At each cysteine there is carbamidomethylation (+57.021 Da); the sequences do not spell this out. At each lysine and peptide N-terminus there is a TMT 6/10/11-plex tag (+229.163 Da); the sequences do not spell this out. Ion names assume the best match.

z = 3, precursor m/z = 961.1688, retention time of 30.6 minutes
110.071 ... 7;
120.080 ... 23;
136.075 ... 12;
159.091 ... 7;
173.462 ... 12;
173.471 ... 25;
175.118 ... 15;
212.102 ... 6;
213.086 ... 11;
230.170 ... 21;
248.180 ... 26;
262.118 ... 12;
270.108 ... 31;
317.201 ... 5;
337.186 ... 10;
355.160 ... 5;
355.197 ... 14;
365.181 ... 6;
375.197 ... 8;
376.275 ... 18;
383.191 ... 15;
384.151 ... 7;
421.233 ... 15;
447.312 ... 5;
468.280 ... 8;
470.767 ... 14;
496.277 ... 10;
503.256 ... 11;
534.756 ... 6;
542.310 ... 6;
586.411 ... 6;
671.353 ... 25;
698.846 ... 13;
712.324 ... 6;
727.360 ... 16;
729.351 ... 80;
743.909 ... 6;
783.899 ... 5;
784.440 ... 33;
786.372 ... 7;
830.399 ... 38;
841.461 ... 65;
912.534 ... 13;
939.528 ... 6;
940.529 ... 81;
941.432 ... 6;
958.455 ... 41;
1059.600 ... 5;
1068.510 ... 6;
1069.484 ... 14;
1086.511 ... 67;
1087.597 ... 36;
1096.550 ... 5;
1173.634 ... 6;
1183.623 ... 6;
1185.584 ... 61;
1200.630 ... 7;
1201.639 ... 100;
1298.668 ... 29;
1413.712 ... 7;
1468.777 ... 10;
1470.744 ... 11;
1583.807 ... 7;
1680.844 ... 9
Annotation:
mz,ion
175.12,y1
375.20,y3
503.26,y4
729.35,y6
365.18,y6^2
830.40,y7
958.46,y8
1086.51,y9
1185.58,y10
1298.67,y11
1468.78,y13
1680.84,y15
317.20,b1
542.31,b3
671.35,b4
784.44,b5
841.46,b6
940.53,b7
1087.60,b8
1201.64,b9
1413.71,b11
1470.74,b12
1583.81,b13
712.32,y6-NH3
941.43,y8-NH3
1068.51,y9-H2O
1069.48,y9-NH3
534.76,y9-H2O^2
783.90,y14-NH3^2
1183.62,b9-H2O
912.53,a7
1059.60,a8
212.10,int. NP
213.09,int. PN(deam)
262.12,int. FN
270.11,int. PN(deam)G
355.16,int. PQE
383.19,int. PN(deam)GL
384.15,int. NPN(deam)G
496.28,int. PN(deam)GLL
120.08,immonium F
230.17,intact tag
Leading candidate: SPQELGVFNPN(deam)GLLVQQTPEQAER
P(correct): 0.98
Alternatives: none
Mods: deamidation on N11
Calculated monoisotopic mass: 2880.4820 Da
Precursor mass error: +0.9 ppm
Share of listed intensity explained: 80%
Bond coverage: 19 of 23
Species: Chaetomium thermophilum
Residues the ladder does not order: P2-Q3, P10-N11, P19-E20, A22-E23

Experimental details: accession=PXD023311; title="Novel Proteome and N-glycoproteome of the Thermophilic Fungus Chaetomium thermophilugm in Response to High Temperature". Organism: Thermochaetoides thermophila. Experimental condition: strain: CGMCC 3.17990; material: mycelium; medium: CCM medium; time: 3 days growth; temperature: 30, 50 and 55 °C mixed in one TMT set; fraction: 14. Proteolysis: trypsin. Instrument: Q Exactive Plus (fragmentation by HCD).